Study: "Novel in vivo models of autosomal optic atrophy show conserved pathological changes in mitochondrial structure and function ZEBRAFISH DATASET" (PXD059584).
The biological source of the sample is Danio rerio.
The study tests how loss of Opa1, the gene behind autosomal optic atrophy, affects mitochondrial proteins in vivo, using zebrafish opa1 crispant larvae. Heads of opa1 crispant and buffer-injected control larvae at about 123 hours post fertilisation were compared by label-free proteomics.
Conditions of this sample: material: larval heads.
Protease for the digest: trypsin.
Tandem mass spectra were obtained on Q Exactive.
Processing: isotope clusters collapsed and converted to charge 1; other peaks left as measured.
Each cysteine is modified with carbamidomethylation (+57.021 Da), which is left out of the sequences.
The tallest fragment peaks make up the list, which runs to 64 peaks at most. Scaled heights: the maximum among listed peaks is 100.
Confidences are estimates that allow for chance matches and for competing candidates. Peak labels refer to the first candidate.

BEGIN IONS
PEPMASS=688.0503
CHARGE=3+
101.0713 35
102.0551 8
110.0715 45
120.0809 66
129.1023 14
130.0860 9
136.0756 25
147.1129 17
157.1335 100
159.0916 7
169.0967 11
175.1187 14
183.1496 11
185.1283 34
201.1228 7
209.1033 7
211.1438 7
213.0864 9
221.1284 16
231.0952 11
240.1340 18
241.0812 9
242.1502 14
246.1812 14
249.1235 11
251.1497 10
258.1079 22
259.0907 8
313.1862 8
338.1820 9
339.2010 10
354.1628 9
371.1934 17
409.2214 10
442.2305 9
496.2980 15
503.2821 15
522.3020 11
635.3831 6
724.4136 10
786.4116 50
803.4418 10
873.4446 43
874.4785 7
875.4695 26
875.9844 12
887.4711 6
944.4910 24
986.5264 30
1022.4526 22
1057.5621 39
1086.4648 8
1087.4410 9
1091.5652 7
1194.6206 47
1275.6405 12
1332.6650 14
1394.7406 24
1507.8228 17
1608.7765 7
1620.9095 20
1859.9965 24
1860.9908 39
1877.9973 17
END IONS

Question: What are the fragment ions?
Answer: 101.0713 = immonium Q; 102.0551 = immonium E; 110.0715 = immonium H; 129.1023 = y1-H2O; 130.0860 = y1-NH3; 147.1129 = y1; 157.1335 = a2; 159.0916 = immonium W; 185.1283 = b2; 201.1228 = internal-IS; 209.1033 = internal-HA; 242.1502 = internal-LQ; 246.1812 = y2; 251.1497 = internal-LH; 258.1079 = internal-QE; 313.1862 = b3; 338.1820 = internal-SLH; 371.1934 = internal-LQE; 409.2214 = internal-SLHA; 442.2305 = b4; 503.2821 = y5; 786.4116 = y7; 873.4446 = y8; 875.4695 = y16 2+; 986.5264 = y9; 1057.5621 = y10; 1194.6206 = y11; 1394.7406 = y13; 1507.8228 = y14; 1620.9095 = y15; 1859.9965 = y17-H2O; 1860.9908 = y17-NH3; 1877.9973 = y17

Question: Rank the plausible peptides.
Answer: ALQELISLHAISPWGAEVK (99%)

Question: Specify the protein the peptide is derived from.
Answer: Poly [ADP-ribose] polymerase 1 (parp1, Q5RHR0), residues 468 to 486.

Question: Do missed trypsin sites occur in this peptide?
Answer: None.

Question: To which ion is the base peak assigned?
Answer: Peak at m/z 157.1335, assigned a2: the first 2 residues (AL), charge 1+, minus CO.

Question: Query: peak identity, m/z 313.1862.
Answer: The ion b3 gives the peak at m/z 313.1862; it corresponds to the first 3 residues (ALQ), charge 1+.